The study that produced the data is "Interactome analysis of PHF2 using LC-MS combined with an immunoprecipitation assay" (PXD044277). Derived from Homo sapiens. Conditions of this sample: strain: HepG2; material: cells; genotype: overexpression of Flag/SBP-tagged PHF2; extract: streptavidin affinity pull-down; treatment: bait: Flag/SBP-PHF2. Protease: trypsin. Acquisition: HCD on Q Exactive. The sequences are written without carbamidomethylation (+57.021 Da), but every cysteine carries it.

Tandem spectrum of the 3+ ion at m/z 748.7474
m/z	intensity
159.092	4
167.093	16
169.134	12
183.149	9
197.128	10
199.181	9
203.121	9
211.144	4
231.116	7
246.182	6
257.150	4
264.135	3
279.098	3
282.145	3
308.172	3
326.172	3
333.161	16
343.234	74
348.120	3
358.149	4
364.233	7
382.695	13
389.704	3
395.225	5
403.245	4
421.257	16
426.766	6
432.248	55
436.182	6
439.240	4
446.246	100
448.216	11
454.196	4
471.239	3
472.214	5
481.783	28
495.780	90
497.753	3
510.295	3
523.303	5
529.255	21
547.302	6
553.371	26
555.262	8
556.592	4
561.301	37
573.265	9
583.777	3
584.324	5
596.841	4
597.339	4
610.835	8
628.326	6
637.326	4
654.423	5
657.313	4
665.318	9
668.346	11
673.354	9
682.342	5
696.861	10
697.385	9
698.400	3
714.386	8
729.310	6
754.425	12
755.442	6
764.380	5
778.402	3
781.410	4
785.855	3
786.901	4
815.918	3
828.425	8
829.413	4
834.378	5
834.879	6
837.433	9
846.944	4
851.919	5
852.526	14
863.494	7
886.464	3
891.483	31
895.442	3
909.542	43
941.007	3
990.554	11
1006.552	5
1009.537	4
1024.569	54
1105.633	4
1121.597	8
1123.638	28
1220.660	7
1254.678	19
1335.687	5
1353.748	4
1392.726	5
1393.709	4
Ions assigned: nothing assigned
Call: none found
Neutral mass: 2243.220 Da